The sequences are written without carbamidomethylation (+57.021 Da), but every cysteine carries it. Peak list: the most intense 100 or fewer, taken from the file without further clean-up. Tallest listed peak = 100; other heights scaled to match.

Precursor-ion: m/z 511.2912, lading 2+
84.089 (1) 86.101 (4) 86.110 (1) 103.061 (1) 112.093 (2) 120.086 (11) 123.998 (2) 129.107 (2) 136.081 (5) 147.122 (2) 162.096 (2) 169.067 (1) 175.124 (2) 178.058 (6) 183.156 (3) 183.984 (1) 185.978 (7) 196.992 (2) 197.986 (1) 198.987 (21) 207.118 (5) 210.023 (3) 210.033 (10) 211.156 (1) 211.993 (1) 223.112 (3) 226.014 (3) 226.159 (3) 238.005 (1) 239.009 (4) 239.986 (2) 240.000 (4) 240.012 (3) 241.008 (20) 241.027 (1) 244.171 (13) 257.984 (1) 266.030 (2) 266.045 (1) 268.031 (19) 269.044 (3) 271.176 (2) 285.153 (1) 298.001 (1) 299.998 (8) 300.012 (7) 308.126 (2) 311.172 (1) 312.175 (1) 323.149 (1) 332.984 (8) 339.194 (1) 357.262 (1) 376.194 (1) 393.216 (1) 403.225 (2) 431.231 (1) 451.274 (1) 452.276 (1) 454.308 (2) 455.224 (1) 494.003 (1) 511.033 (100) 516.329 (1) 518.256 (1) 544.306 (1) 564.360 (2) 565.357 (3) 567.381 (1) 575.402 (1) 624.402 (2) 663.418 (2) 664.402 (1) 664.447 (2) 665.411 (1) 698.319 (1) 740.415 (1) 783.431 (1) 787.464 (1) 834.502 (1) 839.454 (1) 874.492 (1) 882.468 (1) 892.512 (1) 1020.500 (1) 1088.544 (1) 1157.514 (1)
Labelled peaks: 454.308 -> y4; 567.381 -> y5; 624.402 -> y6; 787.464 -> y7; 874.492 -> y8
Candidates, best first:
- FSYGIPIPK, good
Modified residues: none; Measured neutral mass: 1020.568 Da

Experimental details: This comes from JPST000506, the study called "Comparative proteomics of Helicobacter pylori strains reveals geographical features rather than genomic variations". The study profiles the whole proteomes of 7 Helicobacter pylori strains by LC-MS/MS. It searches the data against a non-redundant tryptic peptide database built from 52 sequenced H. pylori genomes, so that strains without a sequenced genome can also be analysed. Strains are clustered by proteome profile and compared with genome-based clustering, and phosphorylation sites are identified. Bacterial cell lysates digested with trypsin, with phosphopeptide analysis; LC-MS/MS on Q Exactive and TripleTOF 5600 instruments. Recorded for this sample: organism: Helicobacter pylori. Protein cleavage by trypsin.